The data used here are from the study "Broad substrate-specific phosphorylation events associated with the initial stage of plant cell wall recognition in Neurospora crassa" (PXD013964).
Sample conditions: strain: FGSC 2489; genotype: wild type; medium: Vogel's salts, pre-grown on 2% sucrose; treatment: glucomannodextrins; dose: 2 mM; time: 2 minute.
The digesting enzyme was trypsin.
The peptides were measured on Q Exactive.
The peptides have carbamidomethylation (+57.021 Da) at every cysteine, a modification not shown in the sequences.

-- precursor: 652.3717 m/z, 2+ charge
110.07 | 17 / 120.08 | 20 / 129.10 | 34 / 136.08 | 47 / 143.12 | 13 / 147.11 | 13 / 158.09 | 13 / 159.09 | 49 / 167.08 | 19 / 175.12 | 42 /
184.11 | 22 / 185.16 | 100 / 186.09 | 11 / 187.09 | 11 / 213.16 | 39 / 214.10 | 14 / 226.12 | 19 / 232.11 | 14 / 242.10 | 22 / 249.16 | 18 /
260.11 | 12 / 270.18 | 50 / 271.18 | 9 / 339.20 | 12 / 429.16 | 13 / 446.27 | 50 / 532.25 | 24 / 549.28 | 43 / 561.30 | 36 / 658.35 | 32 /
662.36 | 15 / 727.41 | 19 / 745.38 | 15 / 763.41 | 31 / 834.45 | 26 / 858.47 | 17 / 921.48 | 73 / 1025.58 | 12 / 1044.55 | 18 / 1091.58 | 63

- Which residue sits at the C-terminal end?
  R, arginine.

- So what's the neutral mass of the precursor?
  1302.729 Da; that is (m/z − 1.00728) times 2.

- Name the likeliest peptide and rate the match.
  IVGLSATLPNYR
P(correct): 99%

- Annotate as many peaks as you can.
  {"175.12": "y1", "549.28": "y4", "662.36": "y5", "763.41": "y6", "834.45": "y7", "921.48": "y8", "1091.58": "y10", "213.16": "b2", "270.18": "b3", "158.09": "y1-NH3", "532.25": "y4-NH3", "185.16": "a2", "136.08": "immonium Y"}

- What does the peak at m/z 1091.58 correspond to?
  The ion y10 gives the peak at m/z 1091.58; it corresponds to the last 10 residues (GLSATLPNYR), charge 1+.

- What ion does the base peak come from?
  m/z 185.16 represents a2, namely the first 2 residues (IV), charge 1+, minus CO.

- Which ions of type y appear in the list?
  y1, y4, y5, y6, y7, y8 and y10.